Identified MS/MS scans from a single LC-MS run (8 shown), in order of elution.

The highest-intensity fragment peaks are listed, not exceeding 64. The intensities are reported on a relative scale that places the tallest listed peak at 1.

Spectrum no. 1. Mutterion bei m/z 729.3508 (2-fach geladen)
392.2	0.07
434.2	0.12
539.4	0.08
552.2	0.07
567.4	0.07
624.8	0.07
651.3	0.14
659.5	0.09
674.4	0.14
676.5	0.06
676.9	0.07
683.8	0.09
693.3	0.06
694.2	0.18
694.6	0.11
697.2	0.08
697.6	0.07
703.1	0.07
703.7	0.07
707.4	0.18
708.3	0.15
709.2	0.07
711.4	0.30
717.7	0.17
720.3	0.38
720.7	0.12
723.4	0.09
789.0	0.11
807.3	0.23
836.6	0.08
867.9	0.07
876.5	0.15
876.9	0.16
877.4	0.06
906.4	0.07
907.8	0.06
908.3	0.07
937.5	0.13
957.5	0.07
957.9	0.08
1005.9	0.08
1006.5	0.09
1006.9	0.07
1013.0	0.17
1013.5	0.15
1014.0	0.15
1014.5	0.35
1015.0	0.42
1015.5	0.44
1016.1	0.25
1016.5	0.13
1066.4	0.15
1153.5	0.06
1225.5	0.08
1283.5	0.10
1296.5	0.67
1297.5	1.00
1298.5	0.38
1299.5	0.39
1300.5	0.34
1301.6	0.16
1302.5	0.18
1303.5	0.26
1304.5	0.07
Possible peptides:
1) (+304.21)-SC(+57.02)VGQTWC(+57.02)R [highly likely, 90%]
PTMs: a TMTpro tag on the N-terminus, carbamidomethylation on C2 and carbamidomethylation on C8; Molecular formula: C54[13C]7H97N17[15N]2O18S2; Stretches of unproven order: G4-Q5, W7-C8
Assignments: {"720.3": "precursor-H2O++", "807.3": "y6", "1066.4": "y8", "651.3": "b3", "937.5": "b6", "1283.5": "b8", "836.6": "b5", "552.2": "b2", "906.4": "y7", "392.2": "b1"}

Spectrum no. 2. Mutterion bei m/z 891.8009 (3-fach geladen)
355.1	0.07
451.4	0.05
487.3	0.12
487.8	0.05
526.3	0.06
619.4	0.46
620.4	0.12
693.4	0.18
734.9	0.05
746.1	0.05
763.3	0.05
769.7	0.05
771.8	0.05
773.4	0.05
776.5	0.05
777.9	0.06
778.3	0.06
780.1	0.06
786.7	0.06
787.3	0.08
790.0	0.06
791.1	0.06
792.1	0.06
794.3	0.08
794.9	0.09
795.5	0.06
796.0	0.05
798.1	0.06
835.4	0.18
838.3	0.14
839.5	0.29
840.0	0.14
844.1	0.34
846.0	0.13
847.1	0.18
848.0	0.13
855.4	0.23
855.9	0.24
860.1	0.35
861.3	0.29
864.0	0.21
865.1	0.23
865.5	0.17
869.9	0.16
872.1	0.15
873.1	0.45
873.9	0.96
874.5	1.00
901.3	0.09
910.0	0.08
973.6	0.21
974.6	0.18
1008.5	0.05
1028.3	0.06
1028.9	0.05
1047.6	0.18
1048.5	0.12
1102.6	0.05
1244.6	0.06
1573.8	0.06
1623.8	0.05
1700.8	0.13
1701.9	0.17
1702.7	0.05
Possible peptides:
1) (+304.21)-TESAPQEPVEAEQPEQPAK(+304.21) [highly likely, 90%]
PTMs: a TMTpro tag on the N-terminus and a TMTpro tag on K19; Molecular formula: C103[13C]14H187N25[15N]4O41; Source protein: Small hydrophobic protein (KY5_7144, A0A291QKR4); Residues: 2-20; Stretches of unproven order: T1-A4, P5-E7, P8-E12, P14-Q16, P17-A18
Assignments: {"619.4": "y3", "973.6": "y6", "693.4": "b4", "1047.6": "b7", "869.9": "y13-NH3++ or y13-H2O++", "1700.8": "b13", "487.3": "y6++", "620.4": "y3 13C", "1048.5": "b7 13C", "787.3": "b12++", "1028.3": "b16++", "777.9": "b12-H2O++", "451.4": "y1"}

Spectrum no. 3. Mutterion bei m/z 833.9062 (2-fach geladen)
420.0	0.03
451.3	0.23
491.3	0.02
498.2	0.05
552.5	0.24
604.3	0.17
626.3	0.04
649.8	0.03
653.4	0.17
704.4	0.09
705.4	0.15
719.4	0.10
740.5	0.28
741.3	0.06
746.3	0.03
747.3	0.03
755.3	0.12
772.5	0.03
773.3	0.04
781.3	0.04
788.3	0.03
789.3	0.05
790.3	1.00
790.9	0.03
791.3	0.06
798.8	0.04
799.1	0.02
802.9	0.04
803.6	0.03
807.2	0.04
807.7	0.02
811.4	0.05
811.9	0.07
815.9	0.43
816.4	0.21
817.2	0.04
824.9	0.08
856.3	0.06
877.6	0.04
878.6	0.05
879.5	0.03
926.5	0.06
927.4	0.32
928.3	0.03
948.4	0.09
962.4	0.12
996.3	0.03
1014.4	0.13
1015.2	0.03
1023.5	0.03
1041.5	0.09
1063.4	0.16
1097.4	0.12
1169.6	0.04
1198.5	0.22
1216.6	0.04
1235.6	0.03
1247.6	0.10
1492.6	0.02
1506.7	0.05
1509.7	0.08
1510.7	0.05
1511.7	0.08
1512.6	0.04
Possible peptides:
1) (+304.21)-DAVDQDDATWAR [almost certain, 99%]
PTMs: a TMTpro tag on the N-terminus; Molecular formula: C64[13C]7H108N18[15N]2O26; Source protein: Aminoglycoside phosphotransferase (KY5_5389c, A0A291QFV8); Residues: 259-270; Stretches of unproven order: V3-D4, Q5-D6, A8-T9, W10-A11
Assignments: {"816.4": "b5-NH3 or y7-H2O", "604.3": "y5", "1063.4": "b7", "705.4": "b4", "962.4": "y8", "1247.6": "y11", "719.4": "y6", "948.4": "b6", "824.9": "precursor-H2O++", "1235.6": "b9", "1492.6": "b11", "491.3": "b2"}

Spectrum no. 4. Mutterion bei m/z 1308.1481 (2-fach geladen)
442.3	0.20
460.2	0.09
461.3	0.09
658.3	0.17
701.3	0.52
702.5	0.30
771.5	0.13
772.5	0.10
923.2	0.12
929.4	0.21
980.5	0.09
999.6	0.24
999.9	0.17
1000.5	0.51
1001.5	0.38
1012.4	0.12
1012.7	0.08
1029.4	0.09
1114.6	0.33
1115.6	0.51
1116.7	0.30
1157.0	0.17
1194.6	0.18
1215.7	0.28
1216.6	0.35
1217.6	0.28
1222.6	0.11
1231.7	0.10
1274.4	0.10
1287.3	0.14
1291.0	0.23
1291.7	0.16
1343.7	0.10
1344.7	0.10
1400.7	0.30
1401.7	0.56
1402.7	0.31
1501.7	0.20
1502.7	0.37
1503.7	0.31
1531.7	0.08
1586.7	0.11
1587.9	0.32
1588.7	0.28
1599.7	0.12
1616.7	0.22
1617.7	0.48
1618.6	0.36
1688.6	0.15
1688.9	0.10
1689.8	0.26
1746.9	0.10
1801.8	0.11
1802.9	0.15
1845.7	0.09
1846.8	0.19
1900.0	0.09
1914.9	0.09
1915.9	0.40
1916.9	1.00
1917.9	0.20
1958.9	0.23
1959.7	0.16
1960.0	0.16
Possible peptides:
1) (+304.21)-HSGDNLTGEGGGDDEVIVVDLGR [highly likely, 90%]
PTMs: a TMTpro tag on the N-terminus; Molecular formula: C102[13C]7H176N30[15N]2O42; Source protein: Tellurium resistance protein TerD (KY5_1814, A0A291Q5E9); Residues: 302-324; Stretches of unproven order: S2-D4, N5-T7, G8-E9, G11-D13, E15-V16, D20-R23
Assignments: {"701.3": "b4", "1114.6": "y10", "1400.7": "y14", "702.5": "b4 13C", "1215.7": "b9", "999.6": "y9", "1616.7": "b14", "1501.7": "b13", "442.3": "b1", "658.3": "y6", "771.5": "y7", "1599.7": "b14-NH3", "1012.4": "b7-NH3", "1586.7": "y16", "1344.7": "y13 13C", "1343.7": "y13", "460.2": "y4", "1914.9": "y19", "1029.4": "b7"}

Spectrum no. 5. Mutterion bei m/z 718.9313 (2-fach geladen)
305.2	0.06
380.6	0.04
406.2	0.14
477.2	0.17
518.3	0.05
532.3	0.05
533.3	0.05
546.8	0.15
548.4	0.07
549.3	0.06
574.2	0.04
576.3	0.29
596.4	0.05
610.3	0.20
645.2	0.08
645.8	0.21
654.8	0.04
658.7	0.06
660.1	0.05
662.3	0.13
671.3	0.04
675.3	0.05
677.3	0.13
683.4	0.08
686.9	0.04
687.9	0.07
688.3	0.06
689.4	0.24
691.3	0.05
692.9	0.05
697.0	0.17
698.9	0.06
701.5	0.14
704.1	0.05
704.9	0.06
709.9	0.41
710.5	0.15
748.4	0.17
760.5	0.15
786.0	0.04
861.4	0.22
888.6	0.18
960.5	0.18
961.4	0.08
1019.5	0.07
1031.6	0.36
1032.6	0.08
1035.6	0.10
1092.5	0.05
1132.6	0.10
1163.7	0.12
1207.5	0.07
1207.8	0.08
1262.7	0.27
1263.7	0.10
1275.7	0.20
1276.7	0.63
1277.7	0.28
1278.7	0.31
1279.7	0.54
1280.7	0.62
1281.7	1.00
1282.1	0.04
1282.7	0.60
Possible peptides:
1) (+304.21)-TAVLAQFGAVR [almost certain, 99%]
PTMs: a TMTpro tag on the N-terminus; Molecular formula: C59[13C]7H110N16[15N]2O17; Source protein: Mycothiol-dependent maleylpyruvate isomerase metal-binding domain-containing protein (KY5_3890c, A0A291QBG1); Residues: 18-28; Stretches of unproven order: none
Assignments: {"709.9": "precursor-H2O++", "1031.6": "y10", "576.3": "b3", "1262.7": "b10", "689.4": "b4", "861.4": "y8", "960.5": "y9", "888.6": "b6", "748.4": "y7", "477.2": "b2", "760.5": "b5", "406.2": "b1", "677.3": "y6", "1163.7": "b9", "1263.7": "b10 13C", "1035.6": "b7", "961.4": "y9 13C", "1032.6": "y10 13C", "548.4": "a3", "532.3": "y5-NH3", "1092.5": "b8", "671.3": "b4-H2O"}

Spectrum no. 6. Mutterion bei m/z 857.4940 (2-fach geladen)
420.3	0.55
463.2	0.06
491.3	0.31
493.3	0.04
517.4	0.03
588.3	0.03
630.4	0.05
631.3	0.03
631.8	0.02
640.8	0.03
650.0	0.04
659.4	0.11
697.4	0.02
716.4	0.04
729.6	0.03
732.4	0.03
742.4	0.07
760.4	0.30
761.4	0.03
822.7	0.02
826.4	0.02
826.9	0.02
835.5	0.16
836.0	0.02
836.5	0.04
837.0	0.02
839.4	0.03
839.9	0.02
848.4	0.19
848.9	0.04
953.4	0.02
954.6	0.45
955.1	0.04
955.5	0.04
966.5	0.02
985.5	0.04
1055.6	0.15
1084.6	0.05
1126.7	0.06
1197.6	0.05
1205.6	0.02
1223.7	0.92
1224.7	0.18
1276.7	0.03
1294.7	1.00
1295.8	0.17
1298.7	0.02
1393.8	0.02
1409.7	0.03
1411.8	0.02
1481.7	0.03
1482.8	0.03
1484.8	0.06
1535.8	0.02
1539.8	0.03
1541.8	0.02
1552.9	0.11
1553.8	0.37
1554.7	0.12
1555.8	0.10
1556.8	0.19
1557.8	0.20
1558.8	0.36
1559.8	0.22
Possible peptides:
1) (+304.21)-DAPATPGAVLTLAGR [almost certain, 99%]
PTMs: a TMTpro tag on the N-terminus; Molecular formula: C69[13C]7H129N19[15N]2O23; Source protein: Phosphoenolpyruvate-dihydroxyacetone phosphotransferase, ADP-binding subunit DhaL (KY5_0812, A0A291Q251); Residues: 55-69; Stretches of unproven order: P6-A8, A13-G14
Assignments: {"1294.7": "y14", "1223.7": "y13", "420.3": "b1", "954.6": "y10", "491.3": "b2", "760.4": "b5", "848.4": "precursor-H2O++", "1224.7": "y13 13C", "1295.8": "y14 13C", "1055.6": "y11", "659.4": "b4", "742.4": "b5-H2O", "1126.7": "y12", "463.2": "a2", "1084.6": "b9", "1197.6": "b10", "630.4": "y6", "985.5": "b8", "1276.7": "y14-H2O", "761.4": "b5 13C", "732.4": "a5", "1539.8": "b14", "729.6": "y7", "517.4": "y5", "588.3": "b3", "1411.8": "b12", "1393.8": "b12-H2O", "1298.7": "b11", "1205.6": "y13-H2O"}

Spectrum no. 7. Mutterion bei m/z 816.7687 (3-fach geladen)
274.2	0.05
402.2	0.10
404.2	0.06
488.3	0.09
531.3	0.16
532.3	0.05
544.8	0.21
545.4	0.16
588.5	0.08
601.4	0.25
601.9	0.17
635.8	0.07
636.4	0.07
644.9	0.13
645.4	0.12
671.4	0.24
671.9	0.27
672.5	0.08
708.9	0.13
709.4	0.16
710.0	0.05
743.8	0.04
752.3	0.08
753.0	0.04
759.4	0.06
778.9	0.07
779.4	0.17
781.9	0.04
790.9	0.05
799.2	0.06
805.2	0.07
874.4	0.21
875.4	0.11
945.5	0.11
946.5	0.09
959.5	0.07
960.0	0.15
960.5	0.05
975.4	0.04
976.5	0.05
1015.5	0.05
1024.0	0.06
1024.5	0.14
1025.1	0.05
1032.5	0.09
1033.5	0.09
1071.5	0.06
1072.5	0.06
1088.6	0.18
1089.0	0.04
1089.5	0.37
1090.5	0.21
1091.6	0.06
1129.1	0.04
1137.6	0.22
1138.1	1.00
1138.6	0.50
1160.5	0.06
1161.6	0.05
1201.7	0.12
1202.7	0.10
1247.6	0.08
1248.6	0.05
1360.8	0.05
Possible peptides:
1) (+304.21)-VAISGEGGLLSAGSADDLEQVR [almost certain, 99%]
PTMs: a TMTpro tag on the N-terminus; Molecular formula: C97[13C]7H175N27[15N]2O38; Source protein: Aminotransferase, DegT family (KY5_6967c, A0A291QKK9); Residues: 523-544; Stretches of unproven order: A2-I3, S4-G8, D17-L18
Assignments: {"1138.1": "b21++", "1089.5": "y10", "601.4": "b10++", "671.4": "b12-H2O++", "544.8": "b9++", "874.4": "y7", "1090.5": "y10 13C", "1088.6": "b9", "545.4": "y10++", "531.3": "y4", "960.0": "b18++", "1024.5": "b19++", "644.9": "b11++", "708.9": "b13++", "1201.7": "b10", "875.4": "y7 13C", "945.5": "y8", "402.2": "y3", "1202.7": "b10 13C", "1032.5": "y9", "488.3": "b8++", "588.5": "b3", "1247.6": "y12", "778.9": "b15-H2O++", "759.4": "y6", "1160.5": "y11", "1072.5": "y10-NH3", "1071.5": "y10-H2O", "404.2": "b1", "532.3": "y4 13C", "1248.6": "y12 13C", "1161.6": "y11 13C", "274.2": "y2", "1360.8": "y13", "975.4": "b8"}

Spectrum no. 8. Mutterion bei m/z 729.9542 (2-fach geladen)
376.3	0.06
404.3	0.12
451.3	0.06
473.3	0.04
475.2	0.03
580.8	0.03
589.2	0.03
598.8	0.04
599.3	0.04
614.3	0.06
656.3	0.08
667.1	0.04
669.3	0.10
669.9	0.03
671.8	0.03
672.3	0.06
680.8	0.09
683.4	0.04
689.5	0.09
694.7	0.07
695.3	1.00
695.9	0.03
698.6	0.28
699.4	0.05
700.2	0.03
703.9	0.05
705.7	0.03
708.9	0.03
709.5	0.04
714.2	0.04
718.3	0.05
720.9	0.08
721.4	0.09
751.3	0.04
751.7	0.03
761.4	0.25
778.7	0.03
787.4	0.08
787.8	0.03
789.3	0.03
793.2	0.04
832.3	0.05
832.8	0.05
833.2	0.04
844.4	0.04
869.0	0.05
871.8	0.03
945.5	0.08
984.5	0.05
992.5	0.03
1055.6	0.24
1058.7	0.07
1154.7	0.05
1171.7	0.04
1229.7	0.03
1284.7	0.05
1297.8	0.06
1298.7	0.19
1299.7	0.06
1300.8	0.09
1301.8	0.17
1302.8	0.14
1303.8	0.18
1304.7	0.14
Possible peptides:
1) (+304.21)-VANGDAIILLR [almost certain, 99%]
PTMs: a TMTpro tag on the N-terminus; Molecular formula: C59[13C]7H116N16[15N]2O18; Source protein: tRNA (guanine-N(7)-)-methyltransferase (trmB, A0A291QBJ3); Residues: 144-154; Stretches of unproven order: N3-D5, A6-I7
Assignments: {"698.6": "y6", "761.4": "b5", "1055.6": "y10", "404.3": "b1", "720.9": "precursor-H2O++", "945.5": "b7", "1058.7": "b8", "376.3": "a1", "984.5": "y9", "1284.7": "b10", "699.4": "y6 13C", "1154.7": "b9-NH3", "1171.7": "b9", "475.2": "b2"}

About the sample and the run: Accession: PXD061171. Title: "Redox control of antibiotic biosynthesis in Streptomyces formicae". The material is from Streptomyces formicae. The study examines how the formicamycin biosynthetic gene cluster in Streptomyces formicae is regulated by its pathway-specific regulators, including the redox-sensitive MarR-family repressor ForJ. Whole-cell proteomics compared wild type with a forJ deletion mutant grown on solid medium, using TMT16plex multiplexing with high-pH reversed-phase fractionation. Sample details: material: whole-cell biomass; medium: SFM agar; time: 5 days growth. The digesting enzyme was trypsin. The measurements used Orbitrap Eclipse as the mass spectrometer and CID for fragmentation. MS2 resolution: low (0.5 m/z tolerance).